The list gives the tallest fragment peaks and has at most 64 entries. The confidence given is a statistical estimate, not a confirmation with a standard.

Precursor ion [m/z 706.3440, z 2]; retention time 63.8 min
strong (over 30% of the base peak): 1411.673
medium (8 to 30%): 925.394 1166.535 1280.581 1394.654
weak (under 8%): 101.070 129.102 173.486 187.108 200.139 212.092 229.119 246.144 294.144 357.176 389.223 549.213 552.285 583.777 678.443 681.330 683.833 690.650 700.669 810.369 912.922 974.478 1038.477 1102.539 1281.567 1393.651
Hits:
- KM(+15.99)LYEEDLQNL (prob. 99%)
Elemental formula: C61H98N14O22S
Precursor error: +2.4 ppm
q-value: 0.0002
Neutral mass: 1410.673 Da
Fragment annotation: imm(Q) (101.070), y2-NH3 (229.119), y2 (246.144), y3-NH3 (357.176), b3 (389.223), b4 (552.285), b9²⁺ (583.777), b5 (681.330), b6 (810.369), b7 (925.394), b8-CH4SO (974.478), b8 (1038.477), b9-CH4SO (1102.539), b9 (1166.535), b10 (1280.581), p (1411.673)

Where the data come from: The sample was obtained from Homo sapiens. HLA-I complexes from SK-N-MC/HLA-A*02:01 cells were immunoprecipitated (bb7.2 then w6/32) and acid-eluted. Peptides were fractionated on monolithic C18 RP-HPLC into pools, then analysed label-free on an Orbitrap Fusion. Recorded for this sample: run type: fraction series; strain: SK-N-MC expressing HLA-A*02:01; material: cells; health: Ewing sarcoma; treatment: untreated; extract: HLA class I peptides (bb7.2 immunoprecipitation); fraction: 4. The peptides were not produced by a protease digestion step. The instrument was Orbitrap Fusion.